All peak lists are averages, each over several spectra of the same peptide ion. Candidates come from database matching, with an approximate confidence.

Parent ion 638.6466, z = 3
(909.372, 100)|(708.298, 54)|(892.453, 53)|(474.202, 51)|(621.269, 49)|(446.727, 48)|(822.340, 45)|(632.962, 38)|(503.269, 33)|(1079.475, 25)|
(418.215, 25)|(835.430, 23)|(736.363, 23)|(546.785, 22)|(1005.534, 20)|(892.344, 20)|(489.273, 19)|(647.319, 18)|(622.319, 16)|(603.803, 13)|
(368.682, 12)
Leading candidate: KQHEVNVGISNSFGFGGH [0.99]
Modified residues: none
Order not shown by the fragments: K1-V5, G14-H18
What each peak is: 368.682 [b6++] | 418.215 [b7++] | 446.727 [b8++] | 474.202 [y5] | 503.269 [b9++] | 546.785 [b10++] | 603.803 [b11++] | 621.269 [y6] | 622.319 [b5] | 632.962 [parent-NH3+++] | 647.319 [b12++] | 708.298 [y7] | 736.363 [b6] | 822.340 [y8] | 835.430 [b7] | 892.344 [y9-NH3] | 892.453 [b8] | 909.372 [y9] | 1005.534 [b9] | 1079.475 [y11]

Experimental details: Organism: Zea mays. The fragmentation method was CID.